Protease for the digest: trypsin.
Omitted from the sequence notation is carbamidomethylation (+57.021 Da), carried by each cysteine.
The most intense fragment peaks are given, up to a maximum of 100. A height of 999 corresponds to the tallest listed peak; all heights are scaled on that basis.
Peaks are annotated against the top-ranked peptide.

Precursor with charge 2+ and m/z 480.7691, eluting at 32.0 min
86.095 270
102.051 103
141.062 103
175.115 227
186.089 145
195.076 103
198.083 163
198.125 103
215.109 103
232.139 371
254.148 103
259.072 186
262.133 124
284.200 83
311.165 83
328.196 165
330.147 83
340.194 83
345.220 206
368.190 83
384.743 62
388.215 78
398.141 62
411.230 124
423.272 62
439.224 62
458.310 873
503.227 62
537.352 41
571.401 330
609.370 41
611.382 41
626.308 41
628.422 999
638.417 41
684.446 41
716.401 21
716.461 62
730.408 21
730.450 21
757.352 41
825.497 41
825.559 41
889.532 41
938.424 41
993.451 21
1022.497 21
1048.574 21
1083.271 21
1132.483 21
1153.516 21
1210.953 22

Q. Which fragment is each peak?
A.
175.12: y1
232.14: y2
345.22: y3
458.31: y4
571.40: y5
628.42: y6
388.22: y7^2
186.09: b3
503.23: b6
215.11: y2-17
328.20: y3-17
611.38: y6-17
825.50: y9-64
439.22: b6-64
284.20: int(GLI)
86.10: imm. L/I

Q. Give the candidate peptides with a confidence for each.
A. AGGM(+15.99)GLILGR (high, 99%)

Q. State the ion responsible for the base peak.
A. That's y6 at m/z 628.422, in other words the last 6 residues (GLILGR), charge 1+.

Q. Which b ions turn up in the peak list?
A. b3 and b6.

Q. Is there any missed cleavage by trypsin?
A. No.